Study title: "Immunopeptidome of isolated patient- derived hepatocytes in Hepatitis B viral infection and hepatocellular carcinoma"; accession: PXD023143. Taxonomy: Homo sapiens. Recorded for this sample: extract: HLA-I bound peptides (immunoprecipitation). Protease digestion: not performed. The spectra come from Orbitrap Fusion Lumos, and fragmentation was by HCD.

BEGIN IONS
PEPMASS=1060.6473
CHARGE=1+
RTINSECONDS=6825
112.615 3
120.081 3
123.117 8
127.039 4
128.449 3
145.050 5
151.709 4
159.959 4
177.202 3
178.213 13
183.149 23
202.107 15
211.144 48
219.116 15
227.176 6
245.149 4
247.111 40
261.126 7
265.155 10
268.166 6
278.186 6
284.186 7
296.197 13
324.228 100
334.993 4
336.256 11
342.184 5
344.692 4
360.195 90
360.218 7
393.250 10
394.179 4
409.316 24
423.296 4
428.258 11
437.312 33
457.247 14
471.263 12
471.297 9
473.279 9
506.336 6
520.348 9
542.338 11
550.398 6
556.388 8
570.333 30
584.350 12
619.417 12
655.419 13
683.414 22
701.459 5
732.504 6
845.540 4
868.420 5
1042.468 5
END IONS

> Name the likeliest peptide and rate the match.
1. M[Oxidation]VLPLLIFV: 98%

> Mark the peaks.
265.155  y2+
701.459  y6+
247.111  b2+
360.195  b3+
457.247  b4+
570.333  b5+
683.414  b6+
296.197  b3-CH4SO+
393.250  b4-CH4SO+
506.336  b5-CH4SO+
619.417  b6-CH4SO+
732.504  b7-CH4SO+
219.116  a2+
542.338  a5+
655.419  a6+
324.228  internal LPL
423.296  internal VLPL
437.312  internal LPLL
120.081  imm(F)

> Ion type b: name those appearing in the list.
b2, b3, b4, b5 and b6.

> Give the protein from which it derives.
Endoplasmic reticulum membrane protein complex subunit 7 (EMC7, Q9NPA0), residues 169 to 177.

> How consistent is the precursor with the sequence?
The calculated m/z equals 1060.6475; accordingly, the error equals -0.2 ppm.

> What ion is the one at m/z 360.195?
The peak at m/z 360.195 is assigned to b3+, which represents the first 3 residues (MVL), charge 1+.